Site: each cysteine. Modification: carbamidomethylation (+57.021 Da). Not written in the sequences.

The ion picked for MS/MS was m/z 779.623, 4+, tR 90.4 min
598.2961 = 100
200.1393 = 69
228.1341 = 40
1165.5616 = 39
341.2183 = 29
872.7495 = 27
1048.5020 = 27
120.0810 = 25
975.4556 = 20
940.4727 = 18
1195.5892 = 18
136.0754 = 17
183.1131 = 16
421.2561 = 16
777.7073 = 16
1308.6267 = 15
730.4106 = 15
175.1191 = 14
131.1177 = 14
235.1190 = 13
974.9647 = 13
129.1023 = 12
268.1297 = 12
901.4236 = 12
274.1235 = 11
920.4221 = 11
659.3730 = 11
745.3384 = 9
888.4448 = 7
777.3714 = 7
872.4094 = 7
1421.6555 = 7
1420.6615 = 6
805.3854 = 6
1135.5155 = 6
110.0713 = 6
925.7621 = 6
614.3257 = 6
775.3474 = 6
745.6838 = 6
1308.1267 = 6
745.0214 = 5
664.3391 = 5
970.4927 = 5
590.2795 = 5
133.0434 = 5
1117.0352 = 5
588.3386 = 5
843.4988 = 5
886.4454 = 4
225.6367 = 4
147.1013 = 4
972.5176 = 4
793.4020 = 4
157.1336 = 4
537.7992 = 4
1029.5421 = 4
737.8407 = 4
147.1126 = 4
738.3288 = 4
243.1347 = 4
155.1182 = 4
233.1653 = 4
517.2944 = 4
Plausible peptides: {"NLLCPSTPHFFNTLYDPYRDGADFVR": 0.99}
Mods: only the fixed ones
Elemental formula: C142H203N37O41S
Share of listed intensity explained: 65%
Cleavages seen: 14 of 25
Protein: UDP-arabinopyranose mutase (LOC543938, Q6IV07)
Order not fixed by the main ion series: N1-L2, S6-T7, N12-D16, P17-D20, G21-D23
What each peak is: b5 598.2961; a2 200.1393; b2 228.1341; y19^2 1165.5616; b3 341.2183; y17^2 1048.5020; imm F 120.0810; y10 1195.5892; imm Y 136.0754; y3 421.2561; y19^3 M+1 777.7073; y22^2 M+1 1308.6267; y1 175.1191; internal PH 235.1190; y16^2 974.9647; y15^2 901.4236; internal LC 274.1235; y19^3 777.3714; y22^3 872.4094; b24^2 1421.6555; imm H 110.0713; y23^3 925.7621; y22^2 1308.1267; y18^3 745.0214; y6 664.3391; imm C(cam) 133.0434; y18^2 1117.0352
Likely interfering peptide: TGQSYNINADTAAGELAAALGAEK, 3+, precursor 779.38. Ions: y1 147.1126; y6 588.3386; y7 659.3730; y8 730.4106; y9 843.4988

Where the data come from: The biological material was derived from Solanum lycopersicum. The sample: strain: Micro-Tom; material: stamens from 10 mm floral buds. For digestion, trypsin was used. Instrument of acquisition: Q Exactive.